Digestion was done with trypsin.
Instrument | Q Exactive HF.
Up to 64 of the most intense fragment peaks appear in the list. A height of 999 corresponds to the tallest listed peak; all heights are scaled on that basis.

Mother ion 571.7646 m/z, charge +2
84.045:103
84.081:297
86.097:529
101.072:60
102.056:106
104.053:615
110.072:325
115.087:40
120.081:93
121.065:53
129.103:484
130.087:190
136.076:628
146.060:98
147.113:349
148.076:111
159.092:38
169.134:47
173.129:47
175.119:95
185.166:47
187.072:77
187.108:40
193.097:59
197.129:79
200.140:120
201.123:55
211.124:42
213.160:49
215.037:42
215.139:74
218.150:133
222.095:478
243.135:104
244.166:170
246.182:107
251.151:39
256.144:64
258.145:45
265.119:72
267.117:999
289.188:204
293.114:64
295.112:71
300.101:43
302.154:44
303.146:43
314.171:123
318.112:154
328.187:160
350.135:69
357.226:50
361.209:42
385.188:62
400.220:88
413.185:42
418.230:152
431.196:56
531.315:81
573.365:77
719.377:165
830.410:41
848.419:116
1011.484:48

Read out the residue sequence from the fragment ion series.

With m/z 571.7646 and charge 2+, the precursor has a neutral mass of 1141.515 Da.

y series, reading in from the C-terminus, initial value water plus a proton (19.018):
y1 147.113: +128.095 = K
y2 218.150: +71.037 = A
y3 289.188: +71.038 = A
y4 418.230: +129.042 = E
y5 531.315: +113.085 = L/I
y7 719.377: +188.062 = a gap that may be G + M, or S + T (this step gives no order)
y8 848.419: +129.042 = E
y9 1011.484: +163.065 = Y
The gap from the last y ion to the whole peptide (MH+) is 131.04, which corresponds to M

From these steps alone: MYE<188.062>LEAAK. Read L as L or I.

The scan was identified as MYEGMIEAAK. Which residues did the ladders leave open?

188.062 = GM (calculated 188.062)
The whole peptide comes to 1141.515 Da, against 1141.515 measured.

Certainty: 0.99
Assignments:
y1 147.11
y2 218.15
y3 289.19
y4 418.23
y5 531.32
y7 719.38
y8 848.42
y9 1011.48
b2 295.11
y1-H2O 129.10
y1-NH3 130.09
y2-H2O 200.14
y2-NH3 201.12
y4-H2O 400.22
y8-H2O 830.41
a2 267.12
int. EG 187.07
int. IE-CO 215.14
int. IE 243.14
int. YE-CO 265.12
int. YE 293.11
int. EGM-H2O 300.10
int. GMI 302.15
int. IEA 314.17
int. EGM 318.11
int. YEG 350.14
int. EGMI 431.20
E-H2O immonium 84.05
K-NH3 immonium 84.08
L/I immonium 86.10
E immonium 102.06
M immonium 104.05
Y immonium 136.08